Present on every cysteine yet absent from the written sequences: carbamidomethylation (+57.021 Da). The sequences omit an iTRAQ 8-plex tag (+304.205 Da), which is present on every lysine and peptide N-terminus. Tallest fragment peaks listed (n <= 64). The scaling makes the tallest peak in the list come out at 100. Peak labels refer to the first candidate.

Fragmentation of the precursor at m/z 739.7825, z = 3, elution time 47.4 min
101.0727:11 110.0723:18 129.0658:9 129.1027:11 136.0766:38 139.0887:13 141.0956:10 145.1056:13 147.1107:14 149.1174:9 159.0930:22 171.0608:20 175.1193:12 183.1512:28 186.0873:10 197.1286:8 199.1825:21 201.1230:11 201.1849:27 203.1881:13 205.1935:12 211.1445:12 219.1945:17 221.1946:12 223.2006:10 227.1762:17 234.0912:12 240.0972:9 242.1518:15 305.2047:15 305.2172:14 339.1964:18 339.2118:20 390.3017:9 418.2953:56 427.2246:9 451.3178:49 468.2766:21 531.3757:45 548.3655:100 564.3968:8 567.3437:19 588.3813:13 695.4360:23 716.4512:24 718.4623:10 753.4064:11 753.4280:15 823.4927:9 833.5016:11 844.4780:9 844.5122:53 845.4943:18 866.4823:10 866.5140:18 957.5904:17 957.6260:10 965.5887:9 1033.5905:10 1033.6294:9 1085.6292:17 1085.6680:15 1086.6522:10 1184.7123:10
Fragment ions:
y1 +K 451.3178
y2 +P 548.3655
y3 +F 695.4360
y4 +Q 823.4927
y6 +PI 1033.6294
b1 +L 418.2953
b2 +L 531.3757
b4 +GQ 716.4512
b5 +Q 844.5122
b6 +I 957.5904
b7 +Q 1085.6680
b8 +V 1184.7123
a1 390.3017
int LGQQ 427.2246
Matches:
1. LLGQQIQVPIQFPK: 99%
Chemical formula: C90[13C]14H173N25[15N]2O25
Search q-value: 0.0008
Source protein: DSBA-like thioredoxin domain-containing protein (GSTK1, A0ABI7Y9V5)
Taxon: Felis catus
Residues the ladder does not order: G3-Q4, P9-I10

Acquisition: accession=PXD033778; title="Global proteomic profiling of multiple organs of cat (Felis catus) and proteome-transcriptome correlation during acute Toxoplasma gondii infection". Sample from Felis catus. Experimental condition: time: 7 days post-infection. Proteolysis was carried out with trypsin. Acquisition was done on TripleTOF 5600.